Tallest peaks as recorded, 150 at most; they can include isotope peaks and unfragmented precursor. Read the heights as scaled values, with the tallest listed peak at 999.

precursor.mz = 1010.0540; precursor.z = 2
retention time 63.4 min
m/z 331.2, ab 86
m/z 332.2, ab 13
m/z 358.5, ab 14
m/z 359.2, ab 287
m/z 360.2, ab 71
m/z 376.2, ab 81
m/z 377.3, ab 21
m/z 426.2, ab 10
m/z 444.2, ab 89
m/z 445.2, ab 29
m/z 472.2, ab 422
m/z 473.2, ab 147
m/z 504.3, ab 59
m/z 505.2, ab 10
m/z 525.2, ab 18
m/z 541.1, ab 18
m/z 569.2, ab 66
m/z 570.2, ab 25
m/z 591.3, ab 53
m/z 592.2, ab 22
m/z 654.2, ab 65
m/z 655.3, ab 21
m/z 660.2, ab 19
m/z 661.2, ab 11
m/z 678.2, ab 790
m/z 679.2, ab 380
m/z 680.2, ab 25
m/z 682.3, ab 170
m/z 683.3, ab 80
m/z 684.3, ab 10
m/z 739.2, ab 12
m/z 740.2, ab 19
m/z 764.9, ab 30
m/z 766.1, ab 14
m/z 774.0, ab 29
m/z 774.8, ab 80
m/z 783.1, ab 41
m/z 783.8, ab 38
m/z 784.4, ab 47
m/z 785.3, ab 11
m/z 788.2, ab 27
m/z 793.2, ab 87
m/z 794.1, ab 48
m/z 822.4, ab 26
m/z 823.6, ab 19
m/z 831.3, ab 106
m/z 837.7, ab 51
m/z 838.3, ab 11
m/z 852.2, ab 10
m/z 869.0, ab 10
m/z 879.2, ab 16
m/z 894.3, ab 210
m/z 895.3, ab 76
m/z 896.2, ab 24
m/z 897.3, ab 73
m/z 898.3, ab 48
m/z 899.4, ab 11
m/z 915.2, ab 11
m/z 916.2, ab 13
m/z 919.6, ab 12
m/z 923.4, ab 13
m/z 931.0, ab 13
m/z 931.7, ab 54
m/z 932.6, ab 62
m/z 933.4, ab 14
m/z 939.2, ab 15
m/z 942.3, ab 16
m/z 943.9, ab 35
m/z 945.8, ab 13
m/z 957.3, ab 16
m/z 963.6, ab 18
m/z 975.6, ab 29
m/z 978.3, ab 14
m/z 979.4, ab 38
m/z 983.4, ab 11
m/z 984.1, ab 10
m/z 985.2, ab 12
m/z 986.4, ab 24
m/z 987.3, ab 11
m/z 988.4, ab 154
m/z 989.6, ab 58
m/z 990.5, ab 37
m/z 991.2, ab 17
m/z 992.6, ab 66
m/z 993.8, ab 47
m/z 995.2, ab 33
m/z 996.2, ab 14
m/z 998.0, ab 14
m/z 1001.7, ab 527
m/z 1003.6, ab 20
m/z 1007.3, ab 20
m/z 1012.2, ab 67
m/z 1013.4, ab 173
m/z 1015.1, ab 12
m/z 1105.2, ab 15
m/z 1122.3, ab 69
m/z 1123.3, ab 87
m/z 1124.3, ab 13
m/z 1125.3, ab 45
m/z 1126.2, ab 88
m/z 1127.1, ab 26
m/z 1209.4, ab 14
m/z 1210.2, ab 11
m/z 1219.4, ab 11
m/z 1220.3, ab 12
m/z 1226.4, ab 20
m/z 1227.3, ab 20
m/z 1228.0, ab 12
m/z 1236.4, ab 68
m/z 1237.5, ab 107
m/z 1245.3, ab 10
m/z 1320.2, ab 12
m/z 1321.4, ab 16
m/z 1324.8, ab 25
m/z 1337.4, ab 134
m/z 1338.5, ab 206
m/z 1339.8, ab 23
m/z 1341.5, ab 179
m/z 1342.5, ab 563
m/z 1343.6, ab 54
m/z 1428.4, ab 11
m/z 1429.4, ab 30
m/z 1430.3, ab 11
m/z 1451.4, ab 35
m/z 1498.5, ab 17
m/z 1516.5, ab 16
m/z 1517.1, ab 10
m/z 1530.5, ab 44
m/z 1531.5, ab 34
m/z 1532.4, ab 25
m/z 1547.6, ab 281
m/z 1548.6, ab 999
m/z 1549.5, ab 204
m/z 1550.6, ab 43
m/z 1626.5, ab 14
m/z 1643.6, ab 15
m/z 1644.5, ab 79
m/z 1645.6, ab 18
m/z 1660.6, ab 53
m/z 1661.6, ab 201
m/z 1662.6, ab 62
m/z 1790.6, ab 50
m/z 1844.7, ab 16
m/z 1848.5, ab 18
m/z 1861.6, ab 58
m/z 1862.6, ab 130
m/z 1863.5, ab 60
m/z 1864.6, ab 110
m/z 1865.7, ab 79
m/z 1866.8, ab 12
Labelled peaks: y4 (678.2), precursor-NH3++ (1001.7), b2 (472.2), y4 M+1 (679.2), b1 or y1-NH3 (359.2), y12 (1547.6), y6 (894.3), b10 (1341.5), b4 (682.3), b2 M+1 (473.2), y10 (1337.4), y13++ (831.3), a2 (444.2), y5 (793.2), a1 (331.2), y1 (376.2), b4 M+1 (683.3), y12++ (774.8), y6 M+1 (895.3), b6 (897.3), y8 (1122.3), y9 (1236.4), b7 (1012.2), b3 (569.2), a4 (654.2), y13 (1660.6), y3 (591.3), y5 M+1 (794.1), b6 M+1 (898.3), b8 (1125.3), b3 M+1 (570.2), y3 M+1 (592.2), y1 M+1 (377.3), y7 (1007.3)
Proposed sequence: [TMT6plex]-ELPITNDITDSSQK[TMT6plex]
Confidence in the match: 0.99
Mods: a TMT 6/10/11-plex tag on the N-terminus and a TMT 6/10/11-plex tag on K14
Theoretical neutral mass: 2018.0937 Da
Precursor mass error: -0.1 ppm
Intensity explained: 47%
Cleavages seen: 12 of 13
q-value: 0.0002
Organism: Mus musculus
Neutral mass: 2018.093 Da
Order not shown by the fragments: S12-Q13

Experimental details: Species of origin: Mus musculus. Protease used: trypsin. Acquired with CID fragmentation. Fragment m/z values are accurate only to about 0.5.